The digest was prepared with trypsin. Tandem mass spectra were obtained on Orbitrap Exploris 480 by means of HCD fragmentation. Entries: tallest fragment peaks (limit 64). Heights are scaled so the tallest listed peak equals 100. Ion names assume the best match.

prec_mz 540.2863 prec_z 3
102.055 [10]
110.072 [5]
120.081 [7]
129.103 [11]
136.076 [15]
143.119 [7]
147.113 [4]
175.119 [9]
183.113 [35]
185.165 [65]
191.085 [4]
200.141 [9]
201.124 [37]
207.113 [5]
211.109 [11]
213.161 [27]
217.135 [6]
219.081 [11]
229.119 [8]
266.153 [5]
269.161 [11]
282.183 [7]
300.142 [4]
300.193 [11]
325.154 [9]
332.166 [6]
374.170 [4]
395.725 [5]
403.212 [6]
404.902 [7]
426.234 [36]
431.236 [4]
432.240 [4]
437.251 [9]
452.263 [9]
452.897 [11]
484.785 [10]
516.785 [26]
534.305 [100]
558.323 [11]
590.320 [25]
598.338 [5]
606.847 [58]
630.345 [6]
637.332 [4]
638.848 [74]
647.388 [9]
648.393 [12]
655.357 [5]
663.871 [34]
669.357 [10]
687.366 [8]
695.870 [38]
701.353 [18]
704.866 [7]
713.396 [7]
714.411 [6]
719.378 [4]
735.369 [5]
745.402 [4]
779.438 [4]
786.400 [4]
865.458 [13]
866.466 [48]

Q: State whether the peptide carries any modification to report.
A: Yes, modified as follows: oxidation on M11.

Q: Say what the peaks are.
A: 102.055 a1 | 120.081 Imm-F | 175.119 y1 | 201.124 a2 | 211.109 b2-18 | 229.119 b2 | 325.154 b3-18 | 374.170 internal PFE | 395.725 y6^2 | 426.234 y10^3 | 452.263 y7^2 | 484.785 y8-64^2 | 516.785 y8^2 | 558.323 y9-64^2 | 590.320 y9^2 | 606.847 y10-64^2 | 638.848 y10^2 | 663.871 y11-64^2 | 695.870 y11^2 | 745.402 y12^2

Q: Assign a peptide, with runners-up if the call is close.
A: EVNPFEIIQAM[Oxidation]RR
Assignment confidence: almost certain